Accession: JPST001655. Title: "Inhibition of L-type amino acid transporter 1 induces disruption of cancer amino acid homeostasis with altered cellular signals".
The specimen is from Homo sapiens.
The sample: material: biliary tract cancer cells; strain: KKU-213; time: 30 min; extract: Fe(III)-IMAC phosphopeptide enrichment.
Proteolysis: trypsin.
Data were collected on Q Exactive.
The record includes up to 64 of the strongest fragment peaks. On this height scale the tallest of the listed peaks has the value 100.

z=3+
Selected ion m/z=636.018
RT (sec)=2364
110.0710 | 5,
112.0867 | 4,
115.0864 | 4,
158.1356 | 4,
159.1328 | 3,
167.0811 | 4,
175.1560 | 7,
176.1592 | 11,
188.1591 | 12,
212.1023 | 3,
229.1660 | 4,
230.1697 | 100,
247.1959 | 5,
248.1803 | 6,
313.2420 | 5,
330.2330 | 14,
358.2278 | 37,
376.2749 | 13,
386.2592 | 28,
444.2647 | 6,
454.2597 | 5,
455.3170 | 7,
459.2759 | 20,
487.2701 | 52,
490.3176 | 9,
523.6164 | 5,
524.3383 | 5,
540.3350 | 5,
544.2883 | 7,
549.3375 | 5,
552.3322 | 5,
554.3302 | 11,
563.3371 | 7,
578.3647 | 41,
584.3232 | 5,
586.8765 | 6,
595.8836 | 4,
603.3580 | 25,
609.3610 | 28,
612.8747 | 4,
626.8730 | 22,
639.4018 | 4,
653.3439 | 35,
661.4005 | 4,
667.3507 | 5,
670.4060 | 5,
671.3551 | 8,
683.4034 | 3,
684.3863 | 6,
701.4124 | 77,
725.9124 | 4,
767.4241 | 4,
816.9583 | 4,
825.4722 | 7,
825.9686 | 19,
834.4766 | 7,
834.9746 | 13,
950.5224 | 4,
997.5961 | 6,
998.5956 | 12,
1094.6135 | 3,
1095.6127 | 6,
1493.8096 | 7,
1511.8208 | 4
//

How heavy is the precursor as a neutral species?
By the relation M = (m/z − 1.00728) × 3, M is 1905.032 Da.

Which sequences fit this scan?
[TMT6plex]-QEPS[Phospho]PK[TMT6plex]PNNK[TMT6plex], firm, 99%

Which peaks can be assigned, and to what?
230.17 [whole tag]; 701.41 [y4]; 487.27 [b2]; 578.36 [y6(2+)]; 358.23 [b1]; 653.34 [b4-H3PO4]; 603.36 [precursor-H3PO4(3+)]; 459.28 [a2]; 330.23 [a1]; 376.27 [y1]; 554.33 [b6-H3PO4(2+)]; 490.32 [y2]; 455.32 [internal-PK[TMT6plex]]; 684.39 [y4-NH3]; 584.32 [b3]; 661.40 [y8-H3PO4(2+)]; 612.87 [y7-H3PO4(2+)]; 212.10 [internal-PN]; 683.40 [y4-H2O]

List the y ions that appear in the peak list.
y1, y2, y4 and y6.

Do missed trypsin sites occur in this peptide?
No missed cleavages.

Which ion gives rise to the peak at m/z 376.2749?
At m/z 376.2749 the ion is y1, which denotes the last residue (K), charge 1+.

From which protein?
Cleavage and polyadenylation specificity factor subunit 7 (CPSF7, Q8N684), residues 57 to 66.